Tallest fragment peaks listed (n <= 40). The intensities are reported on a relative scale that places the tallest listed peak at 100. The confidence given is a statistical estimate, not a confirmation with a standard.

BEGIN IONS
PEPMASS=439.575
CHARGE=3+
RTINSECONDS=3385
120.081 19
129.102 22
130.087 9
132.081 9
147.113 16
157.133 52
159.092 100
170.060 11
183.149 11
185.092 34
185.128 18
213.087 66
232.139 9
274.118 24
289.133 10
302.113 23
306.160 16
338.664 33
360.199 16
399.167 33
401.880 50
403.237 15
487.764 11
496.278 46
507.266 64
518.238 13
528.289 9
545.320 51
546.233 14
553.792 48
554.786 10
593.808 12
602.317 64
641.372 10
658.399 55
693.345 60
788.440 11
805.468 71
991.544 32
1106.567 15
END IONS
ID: IPDWFLNRQK
Match confidence: secure
Molecular formula: C62H93N17O15
Calculated monoisotopic mass: 1315.7037 Da
Intensity explained: 73%
Neutral mass: 1315.703 Da
Residues the ladder does not order: N7-Q9
Fragment assignments:
mz,ion
159.09,Imm-W
805.47,y6
213.09,internal PD
602.32,y9^2
658.40,y5
545.32,y4
401.88,y9^3
553.79,y8^2
496.28,y7^2
185.09,internal PD-CO
399.17,internal PDW
991.54,y7
274.12,internal DW-CO
302.11,internal DW
129.10,y1-H2O
120.08,Imm-F
147.11,y1
1106.57,y8
403.24,y6^2
546.23,internal PDWF
593.81,y9-NH3^2
183.15,a2
487.76,y7-NH3^2
788.44,y6-NH3
641.37,y5-NH3
130.09,y1-NH3
528.29,y4-NH3

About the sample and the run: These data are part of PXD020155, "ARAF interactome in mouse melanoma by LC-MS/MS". The sample was obtained from Mus musculus. Sample details: strain: NRAS-mutated mouse melanoma cells; material: cultured melanoma cells; medium: HAM F-12 with 10% fetal bovine serum; extract: anti-ARAF immunoprecipitation, on-bead tryptic digest. Proteins were cut into peptides with trypsin. MS/MS on Q Exactive HF-X, fragmentation by HCD.